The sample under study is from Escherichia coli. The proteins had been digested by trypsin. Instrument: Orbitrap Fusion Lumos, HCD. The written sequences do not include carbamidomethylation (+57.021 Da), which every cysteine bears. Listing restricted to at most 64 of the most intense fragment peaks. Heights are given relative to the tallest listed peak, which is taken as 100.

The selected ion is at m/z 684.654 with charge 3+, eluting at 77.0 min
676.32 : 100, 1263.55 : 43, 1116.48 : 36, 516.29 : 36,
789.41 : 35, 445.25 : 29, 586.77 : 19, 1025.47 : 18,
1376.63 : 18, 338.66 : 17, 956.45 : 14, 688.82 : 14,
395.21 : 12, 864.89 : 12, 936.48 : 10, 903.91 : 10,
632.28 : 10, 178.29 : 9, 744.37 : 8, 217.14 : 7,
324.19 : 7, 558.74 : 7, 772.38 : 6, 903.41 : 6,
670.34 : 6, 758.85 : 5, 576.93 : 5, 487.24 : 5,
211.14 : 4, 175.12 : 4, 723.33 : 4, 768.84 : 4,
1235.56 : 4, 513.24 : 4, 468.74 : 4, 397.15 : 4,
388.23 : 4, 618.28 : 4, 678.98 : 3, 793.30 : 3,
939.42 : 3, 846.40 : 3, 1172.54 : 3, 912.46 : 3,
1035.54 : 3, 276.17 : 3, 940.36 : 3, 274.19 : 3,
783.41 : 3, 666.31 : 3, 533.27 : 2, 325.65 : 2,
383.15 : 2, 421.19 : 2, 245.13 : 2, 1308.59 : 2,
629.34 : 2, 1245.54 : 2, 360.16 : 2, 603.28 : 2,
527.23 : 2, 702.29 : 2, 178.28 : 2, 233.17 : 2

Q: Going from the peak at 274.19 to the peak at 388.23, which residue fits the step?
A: Gap: 114.04 | Match: asparagine (N) | Residue mass: 114.04

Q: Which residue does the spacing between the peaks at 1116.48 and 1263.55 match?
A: The spacing of 147.07 matches phenylalanine (F), whose residue mass is 147.07.

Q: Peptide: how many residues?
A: 18 amino acid residues.

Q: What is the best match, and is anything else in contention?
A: (-17.03)-QVLPAHDPDCFLCAGNVR, 0.99

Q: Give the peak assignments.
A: 175.12 [y1], 274.19 [y2], 388.23 [y3], 445.25 [y4], 516.29 [y5], 676.32 [y6], 338.66 [y6++], 789.41 [y7], 395.21 [y7++], 936.48 [y8], 468.74 [y8++], 1308.59 [y11], 864.89 [y15++], 576.93 [y15+++], 324.19 [b3], 629.34 [b6], 744.37 [b7], 956.45 [b9], 1116.48 [b10], 558.74 [b10++], 1263.55 [b11], 632.28 [b11++], 1376.63 [b12], 688.82 [b12++], 768.84 [b13++], 939.42 [b17++], 772.38 [y7-NH3], 1245.54 [b11-H2O], 1235.56 [a11], 678.98 [p-NH3+++], 211.14 [internal LP], 421.19 [internal PAHD]
Likely also present: MLDM(+15.99)GFAQDIEHIAGETR [z=3] - 245.13 [b2], 276.17 [y2], 360.16 [b3], 533.27 [y5], 783.41 [y7], 912.46 [y8]